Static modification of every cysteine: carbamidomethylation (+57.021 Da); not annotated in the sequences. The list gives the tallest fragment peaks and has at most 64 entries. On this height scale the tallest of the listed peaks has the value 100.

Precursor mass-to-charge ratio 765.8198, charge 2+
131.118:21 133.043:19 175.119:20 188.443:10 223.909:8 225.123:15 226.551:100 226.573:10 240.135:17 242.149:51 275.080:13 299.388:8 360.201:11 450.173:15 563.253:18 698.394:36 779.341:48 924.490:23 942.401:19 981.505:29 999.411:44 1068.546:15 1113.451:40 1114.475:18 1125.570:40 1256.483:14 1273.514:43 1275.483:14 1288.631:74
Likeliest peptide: ASVCNGYSELCDR
P(correct): 0.99
Not ruled out: none
Molecular formula: C60H95N19O24S2 | Calculated mass: 1529.6239 Da | Mass error: +0.8 ppm | Matched intensity: 38% | Cleavages seen: 8 of 12 | Observed mass: 1529.625 Da | Order taken from the database: A1-V3, S8-E9, C11-D12
Explained peaks: 175.12 y_1; 450.17 y_3; 563.25 y_4; 779.34 y_6; 942.40 y_7; 999.41 y_8; 1113.45 y_9; 1273.51 y_10; 1256.48 y_10-NH3; 240.14 b_3-H2O; 133.04 immonium C(cam)
Likely interfering peptide: IQYGSGPEPIQANR, charge 2, m/z 765.39; its peaks: 242.15 b_2; 360.20 y_3; 698.39 y_6; 924.49 y_8; 981.51 y_9; 1068.55 y_10; 1288.63 y_12

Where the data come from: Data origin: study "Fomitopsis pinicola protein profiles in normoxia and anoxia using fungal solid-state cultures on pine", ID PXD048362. Organism: Fomitopsis pinicola. The peptides come from proteins digested with trypsin. Spectrometer: Orbitrap Exploris 480.